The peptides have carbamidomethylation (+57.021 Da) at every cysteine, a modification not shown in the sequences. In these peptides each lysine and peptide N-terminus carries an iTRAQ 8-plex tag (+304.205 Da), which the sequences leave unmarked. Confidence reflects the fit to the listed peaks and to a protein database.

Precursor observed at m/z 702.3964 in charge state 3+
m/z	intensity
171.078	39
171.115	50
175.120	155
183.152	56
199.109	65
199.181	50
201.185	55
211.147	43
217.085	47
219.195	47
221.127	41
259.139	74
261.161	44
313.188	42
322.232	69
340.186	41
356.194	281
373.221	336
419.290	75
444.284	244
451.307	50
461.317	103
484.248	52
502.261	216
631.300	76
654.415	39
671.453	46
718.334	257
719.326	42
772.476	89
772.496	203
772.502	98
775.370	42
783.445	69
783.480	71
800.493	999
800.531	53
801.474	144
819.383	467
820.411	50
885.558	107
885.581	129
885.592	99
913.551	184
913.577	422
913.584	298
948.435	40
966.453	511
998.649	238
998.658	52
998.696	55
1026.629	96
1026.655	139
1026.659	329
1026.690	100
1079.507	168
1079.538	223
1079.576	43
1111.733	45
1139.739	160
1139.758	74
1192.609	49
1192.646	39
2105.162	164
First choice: RPLEIILFTSEEPTR (secure, 99%)
Molecular formula: C88[13C]7H157N24[15N]O28
Precursor mass error: -7.7 ppm
Share of listed intensity explained: 62%
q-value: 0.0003
Precursor neutral mass: 2104.167 Da
Order not fixed by the main ion series: P2-L3, P13-T14
Fragment assignments:
171.115,internal-PT-CO
175.120,y1
199.109,internal-PT
259.139,y2-NH3
261.161,internal-LF
340.186,internal-PLE
356.194,y3-NH3
373.221,y3
461.317,b1
484.248,y4-H2O
502.261,y4
631.300,y5
654.415,b3-NH3
671.453,b3
718.334,y6
772.496,a4
783.480,b4-NH3
800.493,b4
819.383,y7
885.581,a5
913.577,b5
948.435,y8-H2O
966.453,y8
1026.659,b6
1079.538,y9
1139.739,b7
1192.609,y10

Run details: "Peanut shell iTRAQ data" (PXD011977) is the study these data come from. Material from Arachis hypogaea was analysed. Sample details: run type: fraction series; material: shell; extract: high-pH reversed-phase peptide fraction; itraq channels: mixed treatment conditions. Enzyme used for proteolysis: trypsin. For these measurements the instrument was TripleTOF 5600.